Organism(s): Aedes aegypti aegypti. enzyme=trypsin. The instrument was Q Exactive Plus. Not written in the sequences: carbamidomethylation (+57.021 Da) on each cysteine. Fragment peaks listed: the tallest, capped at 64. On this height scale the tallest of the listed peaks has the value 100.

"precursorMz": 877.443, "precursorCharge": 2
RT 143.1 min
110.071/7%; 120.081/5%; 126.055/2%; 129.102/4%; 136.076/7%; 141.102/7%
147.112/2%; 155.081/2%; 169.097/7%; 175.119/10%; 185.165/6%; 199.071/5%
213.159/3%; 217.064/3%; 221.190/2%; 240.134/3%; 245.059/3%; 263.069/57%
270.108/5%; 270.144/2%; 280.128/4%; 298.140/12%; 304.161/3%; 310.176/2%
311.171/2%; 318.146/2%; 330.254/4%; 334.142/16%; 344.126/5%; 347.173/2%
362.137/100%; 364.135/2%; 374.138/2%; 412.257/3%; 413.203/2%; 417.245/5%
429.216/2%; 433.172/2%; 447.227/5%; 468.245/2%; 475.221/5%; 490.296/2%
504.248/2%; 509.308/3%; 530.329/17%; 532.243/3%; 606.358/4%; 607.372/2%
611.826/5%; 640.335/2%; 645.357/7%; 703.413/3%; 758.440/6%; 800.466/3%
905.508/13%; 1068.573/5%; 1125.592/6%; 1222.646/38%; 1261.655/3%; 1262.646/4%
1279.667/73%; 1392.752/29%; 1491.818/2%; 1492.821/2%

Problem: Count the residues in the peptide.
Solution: 15 residues long.

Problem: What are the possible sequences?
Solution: M(+15.99)DVIGPGYFIDILER
Certainty: firm, 99%
Not ruled out: none in contention

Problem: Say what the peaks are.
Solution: {"b(3)": 362.137, "y(11)": 1279.667, "b(2)": 263.069, "y(10)": 1222.646, "y(12)": 1392.752, "y(4)": 530.329, "a(3)": 334.142, "y(7)": 905.508, "b(3)-CH4SO": 298.140, "y(1)": 175.119, "y(5)": 645.357, "immonium Y": 136.076, "y(6)": 758.440, "y(9)": 1125.592, "int VI-CO": 185.165, "y(3)": 417.245, "a(4)": 447.227, "y(8)": 1068.573, "b(3)-H2O": 344.126, "immonium F": 120.081, "b(2)-CH4SO": 199.071, "y(10)++": 611.826, "b(4)": 475.221, "y(11)-NH3": 1262.646, "y(2)": 304.161, "b(5)": 532.243, "b(2)-H2O": 245.059, "y(11)-H2O": 1261.655, "int VI": 213.159, "int GP": 155.081, "a(5)": 504.248, "y(11)++": 640.335, "y(13) isotope": 1492.821, "int PGY": 318.146, "b(5)-CH4SO": 468.245, "y(13)": 1491.818}

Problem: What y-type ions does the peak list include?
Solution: y1, y2, y3, y4, y5, y6, y7, y8, y9, y10, y11, y12 and y13.

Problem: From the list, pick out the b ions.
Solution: b2, b3, b4 and b5.

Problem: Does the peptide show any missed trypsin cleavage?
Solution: It has none.

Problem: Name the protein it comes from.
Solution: AAEL007097-PA (AaeL_AAEL007097, A0A1S4FFR2), residues 211 to 225.